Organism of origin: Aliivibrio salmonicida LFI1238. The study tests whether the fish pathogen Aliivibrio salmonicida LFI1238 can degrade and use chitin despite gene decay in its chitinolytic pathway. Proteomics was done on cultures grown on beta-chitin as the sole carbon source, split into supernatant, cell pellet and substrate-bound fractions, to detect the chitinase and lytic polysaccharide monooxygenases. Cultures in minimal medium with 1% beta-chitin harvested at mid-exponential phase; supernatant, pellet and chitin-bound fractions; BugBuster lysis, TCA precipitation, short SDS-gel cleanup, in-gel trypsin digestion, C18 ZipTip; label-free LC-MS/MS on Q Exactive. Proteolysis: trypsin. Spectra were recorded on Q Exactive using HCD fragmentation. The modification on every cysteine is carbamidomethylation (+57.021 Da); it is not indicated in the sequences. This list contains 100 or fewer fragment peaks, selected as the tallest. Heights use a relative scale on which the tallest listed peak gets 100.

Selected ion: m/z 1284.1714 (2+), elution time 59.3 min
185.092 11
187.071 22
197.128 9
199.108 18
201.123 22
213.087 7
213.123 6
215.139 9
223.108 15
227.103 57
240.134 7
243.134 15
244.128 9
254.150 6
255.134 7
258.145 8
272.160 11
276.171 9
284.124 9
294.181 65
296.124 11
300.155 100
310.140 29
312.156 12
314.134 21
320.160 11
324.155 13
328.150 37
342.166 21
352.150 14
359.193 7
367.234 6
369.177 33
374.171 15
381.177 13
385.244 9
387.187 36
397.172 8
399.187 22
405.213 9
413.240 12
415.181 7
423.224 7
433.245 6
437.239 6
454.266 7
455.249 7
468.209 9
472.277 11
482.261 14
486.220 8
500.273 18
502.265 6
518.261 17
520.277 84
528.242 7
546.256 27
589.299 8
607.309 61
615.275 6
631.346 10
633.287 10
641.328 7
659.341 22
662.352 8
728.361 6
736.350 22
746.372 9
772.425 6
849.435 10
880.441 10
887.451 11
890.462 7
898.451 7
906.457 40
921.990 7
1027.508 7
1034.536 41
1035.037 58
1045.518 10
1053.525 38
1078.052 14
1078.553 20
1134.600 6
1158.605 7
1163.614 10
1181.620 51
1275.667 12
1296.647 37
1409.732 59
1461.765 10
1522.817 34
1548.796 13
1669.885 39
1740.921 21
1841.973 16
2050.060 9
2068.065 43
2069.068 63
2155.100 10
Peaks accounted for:
internal SP: 185.092
internal GE: 187.071
internal PE-CO: 199.108
internal LS: 201.123
internal EL-CO: 215.139
internal PE: 227.103
internal EL: 243.134
internal DK: 244.128
a3+: 272.160
y2-H2O+: 276.171
y2+: 294.181
internal SPE-H2O: 296.124
b3+: 300.155
internal PET-H2O: 310.140
internal SPE: 314.134
internal TAF: 320.160
internal PET: 328.150
internal PEF: 374.171
a4+: 385.244
internal GELS: 387.187
internal PETA: 399.187
y3-H2O+: 405.213
b4+: 413.240
internal SPET: 415.181
y3+: 423.224
internal TAFI: 433.245
a5+: 472.277
b5-H2O+: 482.261
b5+: 500.273
y4-H2O+: 502.265
y4+: 520.277
internal PETAF: 546.256
y5-H2O+: 589.299
y5+: 607.309
internal PETAFI: 659.341
y6+: 736.350
y7+: 849.435
b9-H2O+: 880.441
b9+: 898.451
y8+: 906.457
b10-H2O+: 1027.508
y18++: 1034.536
y18++ M+1: 1035.037
b10+: 1045.518
y9+: 1053.525
y19++: 1078.052
y19++ M+1: 1078.553
y20++: 1134.600
b11+: 1158.605
y10-H2O+: 1163.614
y10+: 1181.620
y11+: 1296.647
y12+: 1409.732
y13+: 1522.817
y14+: 1669.885
y15+: 1740.921
y16+: 1841.973
y18-H2O+: 2050.060
y18+: 2068.065
y18+ M+1: 2069.068
y19+: 2155.100
Plausible peptides:
* LGELSPETAFILDKFGLESPEFK - 0.99
Calculated monoisotopic mass: 2566.3207 Da; Bond coverage: 18 of 22; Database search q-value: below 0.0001; Source protein: inorganic diphosphatase (ppaC, B6ES08); Residues: 38-60; Taxon: Aliivibrio salmonicida; Neutral mass: 2566.328 Da; Order not shown by the fragments: L1-E3, P6-E7, F22-K23